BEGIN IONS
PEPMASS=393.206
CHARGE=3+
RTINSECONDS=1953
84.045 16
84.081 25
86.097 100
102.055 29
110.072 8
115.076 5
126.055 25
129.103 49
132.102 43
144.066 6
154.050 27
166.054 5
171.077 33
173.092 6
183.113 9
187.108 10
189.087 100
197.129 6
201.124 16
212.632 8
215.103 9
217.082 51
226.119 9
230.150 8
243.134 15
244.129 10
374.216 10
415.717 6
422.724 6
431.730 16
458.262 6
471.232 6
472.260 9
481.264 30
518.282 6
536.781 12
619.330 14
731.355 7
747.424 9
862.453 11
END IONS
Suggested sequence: SEVDKTKEEL (confidence 99%)
Mods: none
Elemental formula: C49H84N12O21
Intensity explained: 69%
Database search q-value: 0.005
Observed mass: 1176.596 Da
Stretches of unproven order: S1-E2, K7-E9
Annotated peaks: 86.097 L/I immonium | 189.087 a2 | 217.082 b2 | 132.102 y1 | 481.264 y8 2+ | 102.055 E immonium | 84.081 K-NH3 immonium | 84.045 E-H2O immonium | 431.730 y7 2+ | 243.134 y2-H2O | 619.330 y5 | 536.781 y9-H2O 2+ | 862.453 y7 | 244.129 internal DK | 187.108 internal VD-CO | 374.216 y6 2+ | 747.424 y6 | 215.103 internal VD | 472.260 y8-H2O 2+ | 230.150 internal KT | 518.282 y4 | 422.724 y7-H2O 2+

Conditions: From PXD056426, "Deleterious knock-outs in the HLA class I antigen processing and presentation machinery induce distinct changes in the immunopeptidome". Sample origin: Homo sapiens. The study examines how knocking out single genes of the HLA class I antigen processing and presentation machinery (B2M, TAP1, TAP2, TAPBP, IRF2, PDIA3, ERAP1, GANAB, SPPL3, CANX, CALR) in isogenic HAP1 cells changes the presented immunopeptidome compared with wild type cells. Three biological replicates per clone were immunoprecipitated for HLA-I peptides and measured by DDA and DIA, alongside shotgun proteomics. Experimental condition: strain: HAP1; material: cultured cells; extract: HLA class I immunopeptides (W6/32 immunoprecipitation). Protease digestion: not performed. Instrument = Q Exactive HF; fragmentation = HCD.